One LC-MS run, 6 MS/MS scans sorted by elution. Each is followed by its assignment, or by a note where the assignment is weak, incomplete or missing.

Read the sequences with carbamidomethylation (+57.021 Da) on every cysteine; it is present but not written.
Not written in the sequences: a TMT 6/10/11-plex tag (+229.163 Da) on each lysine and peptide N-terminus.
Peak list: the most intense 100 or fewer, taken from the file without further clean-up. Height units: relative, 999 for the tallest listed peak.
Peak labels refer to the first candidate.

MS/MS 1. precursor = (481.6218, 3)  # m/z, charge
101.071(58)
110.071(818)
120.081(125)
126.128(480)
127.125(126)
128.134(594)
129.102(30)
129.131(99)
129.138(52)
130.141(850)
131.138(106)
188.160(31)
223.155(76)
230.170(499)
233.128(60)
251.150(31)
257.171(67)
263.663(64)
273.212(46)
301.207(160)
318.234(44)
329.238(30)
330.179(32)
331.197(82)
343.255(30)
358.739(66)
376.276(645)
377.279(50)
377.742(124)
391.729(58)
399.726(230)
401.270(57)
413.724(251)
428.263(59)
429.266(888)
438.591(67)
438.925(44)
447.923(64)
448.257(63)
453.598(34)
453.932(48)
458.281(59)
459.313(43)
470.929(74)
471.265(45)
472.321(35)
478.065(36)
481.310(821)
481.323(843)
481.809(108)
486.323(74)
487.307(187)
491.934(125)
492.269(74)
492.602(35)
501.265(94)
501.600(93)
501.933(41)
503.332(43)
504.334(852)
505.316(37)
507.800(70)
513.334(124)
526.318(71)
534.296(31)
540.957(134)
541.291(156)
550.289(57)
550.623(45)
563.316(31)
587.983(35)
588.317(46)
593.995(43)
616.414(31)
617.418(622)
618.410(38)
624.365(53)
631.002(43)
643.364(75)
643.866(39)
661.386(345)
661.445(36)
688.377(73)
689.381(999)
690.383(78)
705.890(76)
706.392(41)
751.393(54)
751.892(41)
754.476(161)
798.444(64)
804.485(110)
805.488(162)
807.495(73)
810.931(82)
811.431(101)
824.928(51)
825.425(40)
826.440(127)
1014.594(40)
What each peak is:
m/z 376.276: y1 +K
m/z 504.334: y2 +Q
m/z 617.418: y3 +I
m/z 754.476: y4 +H
m/z 377.742: y4++
m/z 1014.594: y6 +PY
m/z 507.800: y6++
m/z 301.207: b1 +A
m/z 429.266: b2 +Q
m/z 526.318: b3 +P
m/z 689.381: b4 +Y
m/z 826.440: b5 +H
m/z 413.724: b5++
m/z 534.296: b7++ +IQ
m/z 486.323: y2-H2O
m/z 487.307: y2-NH3
m/z 563.316: y7-NH3++
m/z 273.212: a1
m/z 401.270: a2
m/z 661.386: a4
m/z 798.444: a5
m/z 223.155: int HI-CO
m/z 251.150: int HI
m/z 101.071: immonium Q
m/z 110.071: immonium H
m/z 230.170: cleaved tag
m/z 126.128: reporter ion
m/z 127.125: reporter ion
m/z 128.134: reporter ion
m/z 129.131: reporter ion
m/z 129.138: reporter ion
m/z 130.141: reporter ion
m/z 131.138: reporter ion
m/z 377.279: y1 isotope
m/z 690.383: b4 isotope
Best match: AQPYHIQK (confident, 99%)
Precursor error: -0.8 ppm; Share of listed intensity explained: 63%

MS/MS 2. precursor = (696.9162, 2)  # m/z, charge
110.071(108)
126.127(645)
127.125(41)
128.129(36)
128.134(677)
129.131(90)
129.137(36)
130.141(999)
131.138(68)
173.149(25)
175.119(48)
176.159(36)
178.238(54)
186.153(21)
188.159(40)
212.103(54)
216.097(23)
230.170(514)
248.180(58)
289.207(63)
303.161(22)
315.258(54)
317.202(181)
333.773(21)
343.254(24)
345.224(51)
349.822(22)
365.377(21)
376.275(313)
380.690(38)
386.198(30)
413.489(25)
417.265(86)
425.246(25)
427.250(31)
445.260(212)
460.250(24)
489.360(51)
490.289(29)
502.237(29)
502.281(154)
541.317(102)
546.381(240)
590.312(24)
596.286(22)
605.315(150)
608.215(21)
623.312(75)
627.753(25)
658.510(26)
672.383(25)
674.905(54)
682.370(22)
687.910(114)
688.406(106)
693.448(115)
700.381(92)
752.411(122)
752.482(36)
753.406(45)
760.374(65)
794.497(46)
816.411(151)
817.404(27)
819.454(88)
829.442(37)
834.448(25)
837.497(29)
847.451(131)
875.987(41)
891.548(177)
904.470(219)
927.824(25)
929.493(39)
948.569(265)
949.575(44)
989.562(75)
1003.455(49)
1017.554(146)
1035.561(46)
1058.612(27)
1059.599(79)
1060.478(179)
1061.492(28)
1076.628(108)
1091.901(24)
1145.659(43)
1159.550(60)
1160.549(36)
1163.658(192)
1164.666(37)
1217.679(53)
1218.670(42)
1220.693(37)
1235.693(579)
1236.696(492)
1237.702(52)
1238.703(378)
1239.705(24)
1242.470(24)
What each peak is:
m/z 376.275: y1 +K
m/z 489.360: y2 +I
m/z 546.381: y3 +G
m/z 693.448: y4 +F
m/z 794.497: y5 +T
m/z 891.548: y6 +P
m/z 948.569: y7 +G
m/z 1076.628: y8 +Q
m/z 317.202: b1 +S
m/z 445.260: b2 +Q
m/z 502.281: b3 +G
m/z 700.381: b5 +PT
m/z 847.451: b6 +F
m/z 904.470: b7 +G
m/z 1017.554: b8 +I
m/z 1058.612: y8-H2O
m/z 1059.599: y8-NH3
m/z 427.250: b2-H2O
m/z 682.370: b5-H2O
m/z 829.442: b6-H2O
m/z 289.207: a1
m/z 417.265: a2
m/z 672.383: a5
m/z 819.454: a6
m/z 989.562: a8
m/z 687.910: parent-H2O++
m/z 230.170: cleaved tag
m/z 126.127: reporter ion
m/z 127.125: reporter ion
m/z 128.129: reporter ion
m/z 128.134: reporter ion
m/z 129.131: reporter ion
m/z 129.137: reporter ion
m/z 130.141: reporter ion
m/z 131.138: reporter ion
m/z 688.406: parent-H2O++ isotope
m/z 949.575: y7 isotope
Best match: SQGPTFGIK (confident, 99%)
Precursor error: +0.0 ppm; Share of listed intensity explained: 59%

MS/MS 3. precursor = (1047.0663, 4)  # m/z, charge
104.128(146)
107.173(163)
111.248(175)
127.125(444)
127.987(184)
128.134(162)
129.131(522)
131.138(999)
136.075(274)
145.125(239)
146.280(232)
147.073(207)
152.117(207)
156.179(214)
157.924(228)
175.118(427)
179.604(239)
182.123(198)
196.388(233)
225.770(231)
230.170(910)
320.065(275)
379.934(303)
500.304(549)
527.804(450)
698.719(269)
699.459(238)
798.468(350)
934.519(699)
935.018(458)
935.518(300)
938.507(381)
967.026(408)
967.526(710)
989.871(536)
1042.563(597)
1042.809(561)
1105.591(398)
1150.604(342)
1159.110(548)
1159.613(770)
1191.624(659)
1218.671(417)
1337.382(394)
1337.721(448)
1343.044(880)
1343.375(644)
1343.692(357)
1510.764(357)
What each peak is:
m/z 175.118: y1 +R
m/z 527.804: y9++
m/z 938.507: y17++
m/z 967.026: y18++ +G
m/z 1159.110: y22++
m/z 500.304: b3 +GVN
m/z 798.468: b7
m/z 1105.591: b10 +GSY
m/z 1218.671: b11 +I
m/z 1510.764: b13 +YE
m/z 934.519: b14++ +K
m/z 1337.382: b35+++
m/z 1150.604: y22-NH3++
m/z 1042.563: parent-NH3++++
m/z 136.075: immonium Y
m/z 230.170: cleaved tag
m/z 127.125: reporter ion
m/z 128.134: reporter ion
m/z 129.131: reporter ion
m/z 131.138: reporter ion
m/z 935.018: b14++ isotope
m/z 935.518: b14++ 2nd isotope
m/z 967.526: y18++ isotope
m/z 1042.809: parent-NH3++++ isotope
m/z 1159.613: y22++ isotope
m/z 1337.721: b35+++ isotope
Best match: GVNIGGAGSYIYEKPSAEGPQVTGPIEVPVVRAEER via the M+1 peak (fairly confident, 90%)
Share of listed intensity explained: 65%

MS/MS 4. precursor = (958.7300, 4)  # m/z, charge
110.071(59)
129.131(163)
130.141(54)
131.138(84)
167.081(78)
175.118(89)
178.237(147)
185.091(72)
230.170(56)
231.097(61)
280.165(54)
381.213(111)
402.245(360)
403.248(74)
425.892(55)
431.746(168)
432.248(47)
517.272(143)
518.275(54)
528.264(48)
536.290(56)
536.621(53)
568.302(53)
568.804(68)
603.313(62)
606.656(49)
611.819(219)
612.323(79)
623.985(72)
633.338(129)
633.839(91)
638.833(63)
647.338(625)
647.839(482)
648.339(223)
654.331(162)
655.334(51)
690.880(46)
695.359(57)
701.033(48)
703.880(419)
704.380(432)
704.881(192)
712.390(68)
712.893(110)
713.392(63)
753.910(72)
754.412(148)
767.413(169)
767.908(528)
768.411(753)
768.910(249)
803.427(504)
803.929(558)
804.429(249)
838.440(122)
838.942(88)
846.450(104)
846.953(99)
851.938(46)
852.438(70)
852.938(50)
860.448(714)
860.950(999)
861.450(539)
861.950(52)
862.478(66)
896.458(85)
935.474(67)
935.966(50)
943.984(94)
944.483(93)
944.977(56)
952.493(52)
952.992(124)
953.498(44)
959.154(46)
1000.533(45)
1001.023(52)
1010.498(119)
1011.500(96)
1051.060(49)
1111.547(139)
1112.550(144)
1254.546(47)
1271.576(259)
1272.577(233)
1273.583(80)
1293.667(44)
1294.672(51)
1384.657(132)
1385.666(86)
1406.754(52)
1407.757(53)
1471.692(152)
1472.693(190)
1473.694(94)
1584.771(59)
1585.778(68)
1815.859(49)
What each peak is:
m/z 175.118: y1 +R
m/z 402.245: y4 +AGV
m/z 517.272: y5 +D
m/z 654.331: y6 +H
m/z 767.413: y7 +L
m/z 896.458: y8 +E
m/z 1010.498: y9 +N
m/z 1111.547: y10 +T
m/z 1271.576: y11 +C
m/z 1384.657: y12 +L
m/z 1471.692: y13 +S
m/z 1584.771: y14 +L
m/z 862.478: b3 +CKD
m/z 431.746: b3++
m/z 568.302: b5++ +IC
m/z 611.819: b6++ +S
m/z 1293.667: b7 +A
m/z 647.338: b7++
m/z 1406.754: b8 +L
m/z 703.880: b8++
m/z 767.908: b9++ +Q
m/z 803.427: b10++ +A
m/z 1254.546: y11-NH3
m/z 695.359: b8-NH3++
m/z 851.938: b11-H2O++
m/z 943.984: b13-H2O++
m/z 167.081: int PS-H2O
m/z 185.091: int PS
m/z 231.097: int TE
m/z 528.264: int PSLTE
m/z 110.071: immonium H
m/z 230.170: cleaved tag
m/z 129.131: reporter ion
m/z 130.141: reporter ion
m/z 131.138: reporter ion
m/z 403.248: y4 isotope
m/z 432.248: b3++ isotope
m/z 518.275: y5 isotope
m/z 568.804: b5++ isotope
m/z 612.323: b6++ isotope
m/z 647.839: b7++ isotope
m/z 648.339: b7++ 2nd isotope
m/z 655.334: y6 isotope
m/z 704.380: b8++ isotope
m/z 704.881: b8++ 2nd isotope
m/z 768.411: b9++ isotope
m/z 768.910: b9++ 2nd isotope
m/z 803.929: b10++ isotope
m/z 804.429: b10++ 2nd isotope
m/z 852.438: b11-H2O++ isotope
m/z 852.938: b11-H2O++ 2nd isotope
m/z 944.483: b13-H2O++ isotope
m/z 944.977: b13-H2O++ 2nd isotope
m/z 1011.500: y9 isotope
m/z 1112.550: y10 isotope
m/z 1272.577: y11 isotope
m/z 1273.583: y11 2nd isotope
m/z 1294.672: b7 isotope
m/z 1385.666: y12 isotope
m/z 1407.757: b8 isotope
m/z 1472.693: y13 isotope
m/z 1473.694: y13 2nd isotope
m/z 1585.778: y14 isotope
Best match: CKDICSALQAN[Deamidated]PSLTELSLCTNELHDAGVR (leaning, 70%); else CKDICSALQANPSLTELSLCTNELHDAGVR via the M+1 peak (doubtful, 10%)

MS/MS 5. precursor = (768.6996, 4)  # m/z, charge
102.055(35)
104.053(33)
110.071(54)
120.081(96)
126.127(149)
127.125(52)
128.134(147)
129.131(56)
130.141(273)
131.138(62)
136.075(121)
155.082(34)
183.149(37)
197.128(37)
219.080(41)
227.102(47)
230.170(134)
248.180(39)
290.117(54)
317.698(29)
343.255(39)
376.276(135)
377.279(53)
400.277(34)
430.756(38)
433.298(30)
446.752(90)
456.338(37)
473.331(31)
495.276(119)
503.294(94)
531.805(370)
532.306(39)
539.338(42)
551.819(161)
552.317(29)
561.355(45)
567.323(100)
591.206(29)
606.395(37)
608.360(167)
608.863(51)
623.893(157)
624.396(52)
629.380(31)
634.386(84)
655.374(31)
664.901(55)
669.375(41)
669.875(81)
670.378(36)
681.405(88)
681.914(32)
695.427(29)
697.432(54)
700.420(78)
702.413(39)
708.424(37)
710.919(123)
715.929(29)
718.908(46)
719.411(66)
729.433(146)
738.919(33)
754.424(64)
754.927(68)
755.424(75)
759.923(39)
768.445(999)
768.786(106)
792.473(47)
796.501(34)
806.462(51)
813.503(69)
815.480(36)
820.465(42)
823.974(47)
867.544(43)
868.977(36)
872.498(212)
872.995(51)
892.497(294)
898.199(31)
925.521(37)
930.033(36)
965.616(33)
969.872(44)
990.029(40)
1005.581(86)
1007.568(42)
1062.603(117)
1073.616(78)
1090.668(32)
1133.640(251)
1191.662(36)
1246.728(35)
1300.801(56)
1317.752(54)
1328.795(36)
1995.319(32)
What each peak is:
m/z 376.276: y1 +K
m/z 623.893: y7++
m/z 681.405: y8++ +N[Deamidated]
m/z 738.919: y9++ +D
m/z 823.974: y11++ +GL
m/z 872.498: y12++ +P
m/z 430.756: b5++
m/z 495.276: b6++ +E
m/z 551.819: b7++ +L
m/z 608.360: b8++ +I
m/z 1328.795: b9 +I
m/z 664.901: b9++
m/z 1300.801: a9
m/z 102.055: immonium E
m/z 104.053: immonium M
m/z 120.081: immonium F
m/z 230.170: cleaved tag
m/z 126.127: reporter ion
m/z 127.125: reporter ion
m/z 128.134: reporter ion
m/z 129.131: reporter ion
m/z 130.141: reporter ion
m/z 131.138: reporter ion
m/z 377.279: y1 isotope
m/z 552.317: b7++ isotope
m/z 608.863: b8++ isotope
m/z 624.396: y7++ isotope
m/z 872.995: y12++ isotope
Best match: RVPFMELIIPGLDN[Deamidated]GVEDLKK (confident, 98%)
Precursor error: -0.5 ppm; Share of listed intensity explained: 32%

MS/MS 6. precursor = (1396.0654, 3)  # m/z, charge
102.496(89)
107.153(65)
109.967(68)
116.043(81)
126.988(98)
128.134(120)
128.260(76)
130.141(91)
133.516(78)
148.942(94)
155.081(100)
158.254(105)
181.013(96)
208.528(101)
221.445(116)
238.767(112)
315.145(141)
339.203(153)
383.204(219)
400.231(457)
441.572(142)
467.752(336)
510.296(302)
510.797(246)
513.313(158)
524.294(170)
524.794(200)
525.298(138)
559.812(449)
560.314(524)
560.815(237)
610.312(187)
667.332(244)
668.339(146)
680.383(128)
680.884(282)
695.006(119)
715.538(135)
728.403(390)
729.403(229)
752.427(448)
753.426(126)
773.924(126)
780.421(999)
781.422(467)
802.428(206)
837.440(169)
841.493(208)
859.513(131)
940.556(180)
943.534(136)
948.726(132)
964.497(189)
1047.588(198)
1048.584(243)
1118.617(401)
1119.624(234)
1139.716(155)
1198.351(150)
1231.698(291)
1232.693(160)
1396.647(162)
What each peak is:
m/z 400.231: y3 +PQR
m/z 513.313: y4 +L
m/z 728.403: y7 +GGT
m/z 841.493: y8 +I
m/z 940.556: y9 +V
m/z 610.312: b3 +QHD
m/z 667.332: b4 +G
m/z 780.421: b5 +L
m/z 467.752: b7++ +PG
m/z 1047.588: b8 +L
m/z 524.294: b8++
m/z 1118.617: b9 +A
m/z 559.812: b9++
m/z 1231.698: b10 +I
m/z 680.383: b11++ +Q
m/z 383.204: y3-NH3
m/z 964.497: b17-NH3++
m/z 752.427: a5
m/z 155.081: int PG
m/z 315.145: int QW
m/z 339.203: int LPQ
m/z 128.134: reporter ion
m/z 130.141: reporter ion
m/z 524.794: b8++ isotope
m/z 525.298: b8++ 2nd isotope
m/z 560.314: b9++ isotope
m/z 560.815: b9++ 2nd isotope
m/z 668.339: b4 isotope
m/z 729.403: y7 isotope
m/z 753.426: a5 isotope
m/z 781.422: b5 isotope
m/z 1048.584: b8 isotope
m/z 1119.624: b9 isotope
m/z 1232.693: b10 isotope
Best match: QHDGLPGLAIQWGAVGDVGIVLESMGSN[Deamidated]DVVIGGTLPQR (tentative, 45%); else QHDGLPGLAIQ[Deamidated]WGAVGDVGIVLESMGSNDVVIGGTLPQR (doubtful, 25%); else QHDGLPGLAIQWGAVGDVGIVLESMGSNDVVIGGTLPQR via the M+1 peak (doubtful, 5%)

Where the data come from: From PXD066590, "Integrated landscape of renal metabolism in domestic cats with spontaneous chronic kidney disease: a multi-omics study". The sample was obtained from Felis catus. Recorded for this sample: material: kidney medulla. Digestion protease: trypsin. What were the spectra measured on? Orbitrap Fusion Lumos.